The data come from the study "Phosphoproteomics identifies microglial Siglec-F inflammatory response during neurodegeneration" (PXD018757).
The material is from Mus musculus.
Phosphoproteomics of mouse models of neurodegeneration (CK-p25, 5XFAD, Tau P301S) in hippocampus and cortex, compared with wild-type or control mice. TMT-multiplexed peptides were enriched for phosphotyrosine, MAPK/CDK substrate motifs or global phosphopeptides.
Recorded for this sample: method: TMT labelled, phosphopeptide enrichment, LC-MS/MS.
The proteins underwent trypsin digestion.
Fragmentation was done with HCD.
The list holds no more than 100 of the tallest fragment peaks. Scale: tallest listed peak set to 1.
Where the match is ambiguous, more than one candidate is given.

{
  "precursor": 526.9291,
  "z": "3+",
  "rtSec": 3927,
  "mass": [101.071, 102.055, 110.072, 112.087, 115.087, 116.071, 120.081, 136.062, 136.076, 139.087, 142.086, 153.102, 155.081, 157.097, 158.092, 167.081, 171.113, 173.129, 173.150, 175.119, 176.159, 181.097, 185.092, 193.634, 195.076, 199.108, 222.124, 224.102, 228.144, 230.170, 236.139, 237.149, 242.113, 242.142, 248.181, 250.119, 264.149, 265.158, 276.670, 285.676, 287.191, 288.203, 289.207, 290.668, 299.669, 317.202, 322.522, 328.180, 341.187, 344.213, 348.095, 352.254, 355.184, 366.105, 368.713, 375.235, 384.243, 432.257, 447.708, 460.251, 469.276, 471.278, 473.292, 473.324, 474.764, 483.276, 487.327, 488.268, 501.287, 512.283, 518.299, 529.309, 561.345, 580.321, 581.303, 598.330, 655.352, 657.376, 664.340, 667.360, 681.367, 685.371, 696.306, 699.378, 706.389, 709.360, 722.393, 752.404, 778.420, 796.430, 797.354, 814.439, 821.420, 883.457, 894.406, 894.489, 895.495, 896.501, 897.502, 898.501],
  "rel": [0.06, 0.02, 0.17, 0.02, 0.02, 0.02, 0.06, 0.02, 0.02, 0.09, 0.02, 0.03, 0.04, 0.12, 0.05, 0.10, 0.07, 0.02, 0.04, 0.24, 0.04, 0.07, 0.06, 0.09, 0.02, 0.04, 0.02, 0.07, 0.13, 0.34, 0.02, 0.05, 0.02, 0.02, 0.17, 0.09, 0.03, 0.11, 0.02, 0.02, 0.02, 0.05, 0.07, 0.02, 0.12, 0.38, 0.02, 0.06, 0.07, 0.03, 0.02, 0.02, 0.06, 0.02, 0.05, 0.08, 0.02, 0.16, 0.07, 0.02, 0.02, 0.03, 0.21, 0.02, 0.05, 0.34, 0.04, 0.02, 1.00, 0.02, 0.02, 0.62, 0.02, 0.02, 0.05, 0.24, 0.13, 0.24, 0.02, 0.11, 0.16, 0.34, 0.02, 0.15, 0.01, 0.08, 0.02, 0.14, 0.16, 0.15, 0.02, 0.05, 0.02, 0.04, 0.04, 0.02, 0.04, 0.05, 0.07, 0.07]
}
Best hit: (tmt)-SPSPSPTS(ph)PGSLR [fairly confident, 95%]
Modified residues: a TMT 6/10/11-plex tag on the N-terminus and phosphorylation on S8
Precursor error: +0.1 ppm
Explained intensity: 63%
Bonds covered: 10 of 12
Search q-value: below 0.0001
Precursor neutral mass: 1577.765 Da
Explained peaks:
112.09 → Imm-R-NH3
155.08 → int PG
157.10 → int PS-CO
158.09 → y1-NH3
167.08 → int PS-H2O
171.11 → int PT-CO
175.12 → y1
181.10 → int PT-H2O
185.09 → int PS
199.11 → int PT
224.10 → int PGS-H2O
230.17 → tag ion
242.11 → int PGS
265.16 → y5^2+
288.20 → y2
289.21 → a1
299.67 → y6-H3PO4^2+
317.20 → b1
348.10 → int PTS(ph)-H2O
366.11 → int PTS(ph)
375.24 → y3
432.26 → y4
447.71 → y8^2+
473.29 → a3
483.28 → b3-H2O
501.29 → b3
512.28 → y5-NH3
529.31 → y5
657.38 → a5
667.36 → b5-H2O
685.37 → b5
696.31 → y6
699.38 → y7-H3PO4
796.43 → y8-H3PO4
797.35 → y7
894.41 → y8